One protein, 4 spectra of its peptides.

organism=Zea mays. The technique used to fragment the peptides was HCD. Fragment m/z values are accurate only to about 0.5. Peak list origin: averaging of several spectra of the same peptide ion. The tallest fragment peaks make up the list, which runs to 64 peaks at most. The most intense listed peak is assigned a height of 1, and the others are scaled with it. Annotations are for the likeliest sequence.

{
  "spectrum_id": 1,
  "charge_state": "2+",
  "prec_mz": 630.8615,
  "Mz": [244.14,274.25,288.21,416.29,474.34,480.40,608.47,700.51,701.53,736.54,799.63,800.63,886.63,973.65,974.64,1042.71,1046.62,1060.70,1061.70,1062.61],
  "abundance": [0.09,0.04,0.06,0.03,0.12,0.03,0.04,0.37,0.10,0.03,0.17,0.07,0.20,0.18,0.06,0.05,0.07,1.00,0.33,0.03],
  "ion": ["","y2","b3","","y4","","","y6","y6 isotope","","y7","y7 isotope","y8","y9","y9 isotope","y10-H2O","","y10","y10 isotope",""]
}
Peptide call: TVSSSVILEAVR (confident)

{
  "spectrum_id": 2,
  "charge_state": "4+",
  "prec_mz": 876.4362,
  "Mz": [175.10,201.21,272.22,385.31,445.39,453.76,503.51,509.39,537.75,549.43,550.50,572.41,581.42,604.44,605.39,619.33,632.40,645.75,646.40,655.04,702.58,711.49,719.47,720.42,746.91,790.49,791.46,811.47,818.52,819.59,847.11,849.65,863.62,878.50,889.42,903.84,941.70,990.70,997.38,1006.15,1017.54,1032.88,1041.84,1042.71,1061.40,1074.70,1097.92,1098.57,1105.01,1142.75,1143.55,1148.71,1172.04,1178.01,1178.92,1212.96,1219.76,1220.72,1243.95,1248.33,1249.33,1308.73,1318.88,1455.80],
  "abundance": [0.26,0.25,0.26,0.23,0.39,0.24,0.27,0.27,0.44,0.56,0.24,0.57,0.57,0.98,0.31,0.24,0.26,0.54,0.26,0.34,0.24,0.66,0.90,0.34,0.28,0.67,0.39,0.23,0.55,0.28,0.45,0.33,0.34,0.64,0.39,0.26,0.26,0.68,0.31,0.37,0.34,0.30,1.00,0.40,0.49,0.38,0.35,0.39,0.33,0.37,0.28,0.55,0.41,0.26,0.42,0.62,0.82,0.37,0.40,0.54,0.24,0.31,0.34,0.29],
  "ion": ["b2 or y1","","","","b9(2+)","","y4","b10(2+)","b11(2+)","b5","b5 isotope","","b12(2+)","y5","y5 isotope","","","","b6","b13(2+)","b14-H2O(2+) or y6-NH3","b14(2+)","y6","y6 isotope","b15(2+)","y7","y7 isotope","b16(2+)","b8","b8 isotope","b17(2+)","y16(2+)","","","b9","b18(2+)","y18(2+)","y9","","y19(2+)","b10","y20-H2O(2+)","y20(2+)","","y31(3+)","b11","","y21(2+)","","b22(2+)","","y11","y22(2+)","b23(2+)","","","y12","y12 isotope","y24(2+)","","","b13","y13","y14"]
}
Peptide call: SSM(ox)RAPGDAQGSFIAEAIIEHVASALSADTNTIR (confident)

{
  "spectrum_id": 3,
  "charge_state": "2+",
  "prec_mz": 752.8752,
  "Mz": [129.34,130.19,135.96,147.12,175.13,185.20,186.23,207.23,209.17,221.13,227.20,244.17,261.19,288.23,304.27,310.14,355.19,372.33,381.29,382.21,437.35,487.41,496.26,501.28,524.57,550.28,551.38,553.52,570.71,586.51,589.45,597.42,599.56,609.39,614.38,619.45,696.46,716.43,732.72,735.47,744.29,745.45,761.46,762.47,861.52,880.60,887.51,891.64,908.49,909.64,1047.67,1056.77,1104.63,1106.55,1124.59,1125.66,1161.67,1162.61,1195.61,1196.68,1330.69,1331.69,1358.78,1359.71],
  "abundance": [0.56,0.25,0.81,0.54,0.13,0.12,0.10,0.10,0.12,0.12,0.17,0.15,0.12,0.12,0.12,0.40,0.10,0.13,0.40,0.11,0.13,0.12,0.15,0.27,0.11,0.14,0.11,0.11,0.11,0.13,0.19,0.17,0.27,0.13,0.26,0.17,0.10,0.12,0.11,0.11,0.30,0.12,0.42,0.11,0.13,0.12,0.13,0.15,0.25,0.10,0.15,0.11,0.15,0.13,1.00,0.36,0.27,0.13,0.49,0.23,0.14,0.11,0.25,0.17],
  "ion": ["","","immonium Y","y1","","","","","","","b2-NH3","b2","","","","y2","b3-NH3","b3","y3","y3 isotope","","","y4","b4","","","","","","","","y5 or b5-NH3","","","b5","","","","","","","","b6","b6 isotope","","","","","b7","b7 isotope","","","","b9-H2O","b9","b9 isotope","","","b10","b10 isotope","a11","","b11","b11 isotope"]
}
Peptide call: SRQEIFFTDAYK (confident)

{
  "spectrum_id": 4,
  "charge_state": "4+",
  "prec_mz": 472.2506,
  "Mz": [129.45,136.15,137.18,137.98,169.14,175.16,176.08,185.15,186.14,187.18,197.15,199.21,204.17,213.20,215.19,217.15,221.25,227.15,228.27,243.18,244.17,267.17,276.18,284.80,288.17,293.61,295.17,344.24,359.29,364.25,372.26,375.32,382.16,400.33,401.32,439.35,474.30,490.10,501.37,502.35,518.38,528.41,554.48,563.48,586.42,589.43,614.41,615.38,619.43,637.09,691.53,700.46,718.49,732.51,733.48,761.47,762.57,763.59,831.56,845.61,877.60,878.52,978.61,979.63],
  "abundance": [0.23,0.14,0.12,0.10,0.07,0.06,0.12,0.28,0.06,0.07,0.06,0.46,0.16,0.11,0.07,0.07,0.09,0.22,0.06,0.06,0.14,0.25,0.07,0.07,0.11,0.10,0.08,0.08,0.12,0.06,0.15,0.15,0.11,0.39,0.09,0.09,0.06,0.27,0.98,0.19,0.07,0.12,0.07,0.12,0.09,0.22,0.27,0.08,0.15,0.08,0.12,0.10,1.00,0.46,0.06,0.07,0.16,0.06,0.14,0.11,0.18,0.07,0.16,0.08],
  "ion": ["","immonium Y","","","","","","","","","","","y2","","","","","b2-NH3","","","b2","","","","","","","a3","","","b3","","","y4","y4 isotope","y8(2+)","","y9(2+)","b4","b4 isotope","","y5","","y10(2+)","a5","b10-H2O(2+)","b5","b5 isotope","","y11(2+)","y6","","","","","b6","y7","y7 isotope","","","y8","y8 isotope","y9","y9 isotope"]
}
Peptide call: SRQEIFFTDAYKPVGK (confident)

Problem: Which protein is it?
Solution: Indole-3-acetaldehyde oxidase (AO2, O23888).

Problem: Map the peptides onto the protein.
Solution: TVSSSVILEAVR (485-496), SRQEIFFTDAYK (562-573), SRQEIFFTDAYKPVGK (562-577), SSMRAPGDAQGSFIAEAIIEHVASALSADTNTIR (921-954).

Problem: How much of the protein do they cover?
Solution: Residues covered: 62; residues in the protein: 1349; coverage: 5%.